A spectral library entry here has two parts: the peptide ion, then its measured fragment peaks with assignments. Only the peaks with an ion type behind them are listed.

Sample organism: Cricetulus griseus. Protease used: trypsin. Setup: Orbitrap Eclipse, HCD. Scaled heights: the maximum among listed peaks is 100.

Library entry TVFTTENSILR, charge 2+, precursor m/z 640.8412
1080.565 (72) <y9>
1064.546 (6) <y9-NH3 iso1>
1063.547 (5) <y9-NH3>
933.496 (37) <y8>
832.451 (30) <y7>
731.404 (16) <y6>
602.361 (13) <y5>
531.782 (5) <y9-H2O++>
449.241 (5) <b4>
288.202 (6) <y2>
249.124 (10) <internal FT>
247.144 (5) <internal VF>
221.127 (9) <internal FT-CO>
219.148 (12) <internal VF-CO>
201.123 (43) <b2>
175.119 (20) <y1>
173.128 (100) <a2>
Reliability: almost certain, 99%

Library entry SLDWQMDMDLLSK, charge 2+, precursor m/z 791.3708
1381.609 (30) <y11>
1266.583 (18) <y10>
1080.506 (43) <y9>
1063.474 (34) <y9-NH3>
1062.497 (15) <y9-H2O>
952.443 (82) <y8>
821.403 (24) <y7>
706.381 (19) <y6>
575.332 (12) <y5>
460.312 (13) <y4>
347.230 (12) <y3>
316.149 (45) <b3>
302.112 (13) <internal DW>
274.117 (22) <internal DW-CO>
234.145 (21) <y2>
201.122 (41) <b2>
173.128 (100) <a2>
159.091 (60) <imm W>
Reliability: highly likely, 90%